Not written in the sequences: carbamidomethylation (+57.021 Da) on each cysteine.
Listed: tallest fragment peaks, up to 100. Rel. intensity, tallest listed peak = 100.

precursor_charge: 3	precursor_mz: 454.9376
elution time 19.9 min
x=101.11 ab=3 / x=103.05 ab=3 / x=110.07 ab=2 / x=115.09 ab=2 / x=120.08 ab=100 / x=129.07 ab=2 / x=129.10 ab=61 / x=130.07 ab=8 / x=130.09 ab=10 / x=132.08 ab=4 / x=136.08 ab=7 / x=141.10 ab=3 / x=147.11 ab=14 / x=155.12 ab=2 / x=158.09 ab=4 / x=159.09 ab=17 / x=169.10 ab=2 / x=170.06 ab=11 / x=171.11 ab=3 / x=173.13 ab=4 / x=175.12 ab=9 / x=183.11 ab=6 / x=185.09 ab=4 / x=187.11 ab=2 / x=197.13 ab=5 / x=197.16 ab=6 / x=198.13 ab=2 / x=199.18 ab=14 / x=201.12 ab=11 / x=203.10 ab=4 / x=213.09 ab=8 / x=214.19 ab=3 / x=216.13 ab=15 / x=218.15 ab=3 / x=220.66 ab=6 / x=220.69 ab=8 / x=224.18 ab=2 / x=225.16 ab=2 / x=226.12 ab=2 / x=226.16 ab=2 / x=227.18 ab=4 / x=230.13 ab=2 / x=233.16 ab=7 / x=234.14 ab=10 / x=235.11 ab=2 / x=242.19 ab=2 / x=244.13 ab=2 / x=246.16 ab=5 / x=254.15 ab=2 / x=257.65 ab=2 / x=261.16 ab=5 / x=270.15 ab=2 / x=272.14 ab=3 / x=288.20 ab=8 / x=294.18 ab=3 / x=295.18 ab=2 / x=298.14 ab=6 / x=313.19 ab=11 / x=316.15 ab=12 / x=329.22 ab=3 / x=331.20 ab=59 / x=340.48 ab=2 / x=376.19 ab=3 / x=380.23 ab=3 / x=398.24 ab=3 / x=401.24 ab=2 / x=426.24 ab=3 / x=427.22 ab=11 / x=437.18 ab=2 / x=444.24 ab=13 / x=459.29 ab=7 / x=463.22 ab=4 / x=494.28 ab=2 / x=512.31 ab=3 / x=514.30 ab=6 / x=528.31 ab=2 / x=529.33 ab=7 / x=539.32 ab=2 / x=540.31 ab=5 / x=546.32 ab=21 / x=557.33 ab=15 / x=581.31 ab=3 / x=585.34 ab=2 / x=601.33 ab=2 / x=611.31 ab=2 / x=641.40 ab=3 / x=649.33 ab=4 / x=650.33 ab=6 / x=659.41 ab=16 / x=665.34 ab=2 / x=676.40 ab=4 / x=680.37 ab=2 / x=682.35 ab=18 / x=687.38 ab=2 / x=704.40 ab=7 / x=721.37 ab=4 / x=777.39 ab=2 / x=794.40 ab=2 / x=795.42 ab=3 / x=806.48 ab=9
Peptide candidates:
#1 KLSDIFLSKPSK - high
Mods: none
Elemental formula: C63H107N15O18
Calculated mass: 1361.7919 Da
Intensity explained: 66%
Backbone bonds with an ion: 10 of 11
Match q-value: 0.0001
Protein: Transcription regulatory protein SNF2 (SNF2, P22082)
Residues: 1571-1582
Precursor neutral mass: 1361.791 Da
Residues the ladder does not order: K1-L2
Assignments:
ion	m/z
y1	147.11
y2	234.14
y3	331.20
y4	459.29
y5	546.32
y6	659.41
y7	806.48
b2	242.19
b3	329.22
b4	444.24
b5	557.33
b6	704.40
y1-H2O	129.10
y1-NH3	130.09
y2-H2O	216.13
y3-H2O	313.19
y5-H2O	528.31
y6-H2O	641.40
b2-H2O	224.18
b2-NH3	225.16
b4-H2O	426.24
b4-NH3	427.22
b5-H2O	539.32
b5-NH3	540.31
a1	101.11
a2	214.19
a5	529.33
a6	676.40
internal LS-CO	173.13
internal LS-H2O	183.11
internal PS	185.09
internal LS	201.12
internal KP	226.16
internal IF-CO	233.16
internal IF	261.16
internal LSD-H2O	298.14
internal LSD	316.15
internal DIF	376.19
internal SDIF	463.22
imm(F)	120.08

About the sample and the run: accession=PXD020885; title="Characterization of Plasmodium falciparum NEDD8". The sample is from Saccharomyces cerevisiae. Sample conditions: strain: BY4741; material: anti-HA immunoprecipitate of cell lysate; genotype: rub1 deletion expressing HA-tagged yeast Rub1; treatment: anti-HA immunoprecipitation; medium: YPD; extract: in-gel tryptic digest. Protease for the digest: trypsin. Instrument: Q Exactive HF, HCD.